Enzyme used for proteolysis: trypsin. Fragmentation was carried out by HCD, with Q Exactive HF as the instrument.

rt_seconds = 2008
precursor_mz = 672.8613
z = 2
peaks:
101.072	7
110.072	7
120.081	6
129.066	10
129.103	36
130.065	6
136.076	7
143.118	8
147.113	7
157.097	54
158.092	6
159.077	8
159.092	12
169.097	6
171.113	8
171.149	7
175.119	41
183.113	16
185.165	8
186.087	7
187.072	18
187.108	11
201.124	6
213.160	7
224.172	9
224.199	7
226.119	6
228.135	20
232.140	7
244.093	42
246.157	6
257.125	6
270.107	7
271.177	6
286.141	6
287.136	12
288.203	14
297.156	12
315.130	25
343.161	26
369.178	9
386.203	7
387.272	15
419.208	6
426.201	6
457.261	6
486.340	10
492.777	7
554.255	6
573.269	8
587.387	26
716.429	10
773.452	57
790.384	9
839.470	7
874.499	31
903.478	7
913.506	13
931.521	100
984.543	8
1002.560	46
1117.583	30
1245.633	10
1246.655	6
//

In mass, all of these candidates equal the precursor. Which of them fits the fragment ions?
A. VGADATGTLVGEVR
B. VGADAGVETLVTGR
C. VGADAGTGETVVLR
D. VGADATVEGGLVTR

Candidate C, VGADAGTGETVVLR. Per candidate, the matched b and y ions number 9 for A, 10 for B, 15 for C and 8 for D.

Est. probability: 99%
Annotated peaks: 101.072: int GA-CO; 129.066: int GA; 129.103: a2; 157.097: b2; 158.092: y1-NH3; 159.077: int GT; 175.119: y1; 183.113: int TV-H2O; 185.165: int VL-CO; 187.072: int AD; 201.124: int TV; 213.160: int VL; 228.135: b3; 244.093: int GAD; 271.177: y2-NH3; 287.136: int AGTG; 288.203: y2; 315.130: int GADA; 343.161: b4; 387.272: y3; 457.261: y9-H2O++; 486.340: y4; 492.777: y10-H2O++; 554.255: b7-H2O; 587.387: y5; 716.429: y6; 773.452: y7; 874.499: y8; 913.506: y9-H2O; 931.521: y9; 984.543: y10-H2O; 1002.560: y10; 1117.583: y11; 1245.633: y13